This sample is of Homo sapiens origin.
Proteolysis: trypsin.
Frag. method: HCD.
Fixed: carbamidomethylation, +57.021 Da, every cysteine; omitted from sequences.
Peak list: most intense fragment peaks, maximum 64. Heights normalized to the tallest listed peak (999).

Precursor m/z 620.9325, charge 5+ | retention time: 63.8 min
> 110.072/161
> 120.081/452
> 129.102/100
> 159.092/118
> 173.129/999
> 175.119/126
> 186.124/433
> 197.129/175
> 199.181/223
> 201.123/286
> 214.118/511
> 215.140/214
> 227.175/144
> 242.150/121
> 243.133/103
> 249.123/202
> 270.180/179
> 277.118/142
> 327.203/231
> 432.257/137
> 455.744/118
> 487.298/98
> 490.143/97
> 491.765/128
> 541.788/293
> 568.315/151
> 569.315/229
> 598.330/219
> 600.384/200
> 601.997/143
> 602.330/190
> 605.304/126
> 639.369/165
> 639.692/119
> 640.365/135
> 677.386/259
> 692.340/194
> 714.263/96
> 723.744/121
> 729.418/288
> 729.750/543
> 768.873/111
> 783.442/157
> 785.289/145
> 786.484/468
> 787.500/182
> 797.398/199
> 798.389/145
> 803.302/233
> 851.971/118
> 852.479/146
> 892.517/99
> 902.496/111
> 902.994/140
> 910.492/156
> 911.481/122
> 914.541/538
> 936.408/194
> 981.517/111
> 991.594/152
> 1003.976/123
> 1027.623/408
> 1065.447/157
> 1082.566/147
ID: ELNGSDDALGVLITHGTLVITALNNHTVGR (prob. 99%)
Molecular formula: C133H222N40O45; Calculated mass: 3099.6313 Da; Error: -1.7 ppm; Precursor neutral mass: 3099.626 Da
Annotated peaks:
> 110.072/161 [Imm-H]
> 120.081/452 [?]
> 129.102/100 [?]
> 159.092/118 [?]
> 173.129/999 [?]
> 175.119/126 [y1]
> 186.124/433 [?]
> 197.129/175 [?]
> 199.181/223 [?]
> 201.123/286 [?]
> 214.118/511 [?]
> 215.140/214 [a2]
> 227.175/144 [?]
> 242.150/121 [internal ALG]
> 243.133/103 [b2]
> 249.123/202 [?]
> 270.180/179 [internal LGV]
> 277.118/142 [?]
> 327.203/231 [?]
> 432.257/137 [y4]
> 455.744/118 [y8²⁺]
> 487.298/98 [?]
> 490.143/97 [?]
> 491.765/128 [?]
> 541.788/293 [y10²⁺]
> 568.315/151 [y16³⁺]
> 569.315/229 [y5]
> 598.330/219 [y11²⁺]
> 600.384/200 [?]
> 601.997/143 [y17³⁺]
> 602.330/190 [y17³⁺ isotope]
> 605.304/126 [?]
> 639.369/165 [?]
> 639.692/119 [y18³⁺]
> 640.365/135 [?]
> 677.386/259 [y19³⁺]
> 692.340/194 [?]
> 714.263/96 [b7-NH3]
> 723.744/121 [?]
> 729.418/288 [y21³⁺]
> 729.750/543 [y21³⁺ isotope]
> 768.873/111 [?]
> 783.442/157 [y15²⁺]
> 785.289/145 [b8-NH3]
> 786.484/468 [?]
> 787.500/182 [?]
> 797.398/199 [y7]
> 798.389/145 [?]
> 803.302/233 [?]
> 851.971/118 [y16²⁺]
> 852.479/146 [y16²⁺ isotope]
> 892.517/99 [?]
> 902.496/111 [y17²⁺]
> 902.994/140 [y17²⁺ isotope]
> 910.492/156 [y8]
> 911.481/122 [?]
> 914.541/538 [?]
> 936.408/194 [?]
> 981.517/111 [y9]
> 991.594/152 [?]
> 1003.976/123 [?]
> 1027.623/408 [?]
> 1065.447/157 [?]
> 1082.566/147 [y10]